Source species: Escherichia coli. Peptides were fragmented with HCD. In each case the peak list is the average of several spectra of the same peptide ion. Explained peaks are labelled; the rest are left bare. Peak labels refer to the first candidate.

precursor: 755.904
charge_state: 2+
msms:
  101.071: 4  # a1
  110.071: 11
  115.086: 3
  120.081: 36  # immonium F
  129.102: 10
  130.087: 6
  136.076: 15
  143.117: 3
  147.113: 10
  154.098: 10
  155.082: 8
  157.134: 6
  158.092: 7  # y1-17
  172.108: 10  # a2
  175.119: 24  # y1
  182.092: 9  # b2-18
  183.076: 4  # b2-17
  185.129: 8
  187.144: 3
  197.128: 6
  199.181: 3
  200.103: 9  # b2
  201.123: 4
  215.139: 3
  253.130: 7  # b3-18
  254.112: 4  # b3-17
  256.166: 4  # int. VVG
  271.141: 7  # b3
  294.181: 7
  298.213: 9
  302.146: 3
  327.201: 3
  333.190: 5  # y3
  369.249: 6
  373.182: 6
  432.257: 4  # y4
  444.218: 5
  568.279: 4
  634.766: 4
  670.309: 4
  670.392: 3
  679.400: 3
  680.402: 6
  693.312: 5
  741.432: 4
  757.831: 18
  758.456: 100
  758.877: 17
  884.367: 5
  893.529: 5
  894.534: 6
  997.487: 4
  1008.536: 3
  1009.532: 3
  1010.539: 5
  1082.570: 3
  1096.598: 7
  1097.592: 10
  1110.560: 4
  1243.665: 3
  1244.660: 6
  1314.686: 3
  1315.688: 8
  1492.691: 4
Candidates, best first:
1. QAAFSNTIFVVGTR (0.90)
PTMs: none | Formula: C68H107N19O20 | Theoretical neutral mass: 1509.7940 Da | Share of listed intensity explained: 25% | Backbone bonds with an ion: 5 of 13